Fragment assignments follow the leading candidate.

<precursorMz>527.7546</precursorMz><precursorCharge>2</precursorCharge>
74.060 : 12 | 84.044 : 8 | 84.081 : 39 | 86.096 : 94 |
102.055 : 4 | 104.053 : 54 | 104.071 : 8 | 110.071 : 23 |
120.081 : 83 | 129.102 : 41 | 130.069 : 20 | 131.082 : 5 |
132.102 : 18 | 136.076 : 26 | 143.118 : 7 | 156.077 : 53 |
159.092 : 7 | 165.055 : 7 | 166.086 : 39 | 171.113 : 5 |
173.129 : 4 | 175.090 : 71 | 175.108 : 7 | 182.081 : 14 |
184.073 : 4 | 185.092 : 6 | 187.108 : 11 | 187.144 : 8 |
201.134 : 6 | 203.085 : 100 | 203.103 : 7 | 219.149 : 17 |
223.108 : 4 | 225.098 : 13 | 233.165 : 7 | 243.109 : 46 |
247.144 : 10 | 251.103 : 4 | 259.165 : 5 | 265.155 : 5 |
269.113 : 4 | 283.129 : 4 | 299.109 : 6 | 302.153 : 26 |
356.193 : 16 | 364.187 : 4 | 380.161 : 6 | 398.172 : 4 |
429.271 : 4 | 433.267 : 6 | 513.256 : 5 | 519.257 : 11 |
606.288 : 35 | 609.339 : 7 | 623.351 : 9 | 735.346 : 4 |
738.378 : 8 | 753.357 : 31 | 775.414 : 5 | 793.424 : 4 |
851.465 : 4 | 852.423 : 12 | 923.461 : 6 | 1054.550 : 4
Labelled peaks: 156.077 is y1 | 243.109 is y2 | 356.193 is y3 | 519.257 is y4 | 606.288 is y5 | 753.357 is y6 | 852.423 is y7 | 923.461 is y8 | 203.085 is b2 | 302.153 is b3 | 225.098 is y2-H2O | 735.346 is y6-H2O | 175.090 is a2 | 143.118 is internal AV-CO | 171.113 is internal AV | 219.149 is internal VF-CO | 223.108 is internal SY-CO | 247.144 is internal VF | 251.103 is internal SY | 364.187 is internal SYL | 380.161 is internal FSY-H2O | 398.172 is internal FSY | 86.096 is immonium L/I | 104.053 is immonium M | 110.071 is immonium H | 120.081 is immonium F | 136.076 is immonium Y
First choice: MAVFSYLSH (very strong)
Modified residues: none
Calculated monoisotopic mass: 1053.4954 Da
Precursor error: -0.7 ppm
Backbone bonds with an ion: 8 of 8
Protein match: Lysine-specific demethylase 2B (KDM2B, Q8NHM5)
Protein's organism: Homo sapiens

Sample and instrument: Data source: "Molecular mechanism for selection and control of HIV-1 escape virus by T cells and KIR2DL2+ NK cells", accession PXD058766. Species listed for the study: Homo sapiens and Human immunodeficiency virus 1. Sample conditions: strain: CD4.221-C*12:02; material: B lymphoblastoid cells; treatment: HIV-1 NL4-3 PolV472A infection; genotype: virus Pol V472A mutant; time: 3 days post infection; extract: HLA class I peptides (W6/32 immunoprecipitation); fraction: even fraction pool. The workflow contained no protease digestion step. MS/MS acquired on Q Exactive HF.